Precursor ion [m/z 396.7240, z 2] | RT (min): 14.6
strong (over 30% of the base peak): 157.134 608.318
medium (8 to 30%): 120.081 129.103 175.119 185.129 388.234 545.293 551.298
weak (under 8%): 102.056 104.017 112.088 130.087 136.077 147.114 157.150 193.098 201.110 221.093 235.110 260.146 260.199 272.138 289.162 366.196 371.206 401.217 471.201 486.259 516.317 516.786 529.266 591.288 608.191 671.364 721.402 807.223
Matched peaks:
mz,ion
175.119,y1 +R
289.162,y2 +N
388.234,y3 +V
551.298,y4 +Y
608.318,y5 +G
721.402,y6 +L
185.129,b2 +AL
272.138,y2-17
371.206,y3-17
591.288,y5-17
157.134,a2
193.098,int GY-28
221.093,int GY
112.088,imm(R-17)
136.077,imm(Y)
Top candidate: ALGYVNR - near certain
Modified residues: none | Elemental formula: C35H57N11O10 | Theoretical neutral mass: 791.4290 Da | Matched intensity: 68% | Cleavages seen: 6 of 6 | From protein: Transcriptional regulator (C3Y92_17830, A0A4P6HPH3) | Residues: 350-356 | Measured neutral mass: 791.433 Da | Order not fixed by the main ion series: none

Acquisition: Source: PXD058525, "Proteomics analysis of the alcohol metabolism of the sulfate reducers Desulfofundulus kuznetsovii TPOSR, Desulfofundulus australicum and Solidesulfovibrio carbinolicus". The sample: material: cells; genotype: wild type; treatment: electron donor: methanol; dose: 20 mM; medium: sulfate basal medium with cobalt and vitamin B12; time: mid-exponential phase. Enzyme: trypsin. Fragmentation was carried out by HCD, with Orbitrap Exploris 480 as the instrument.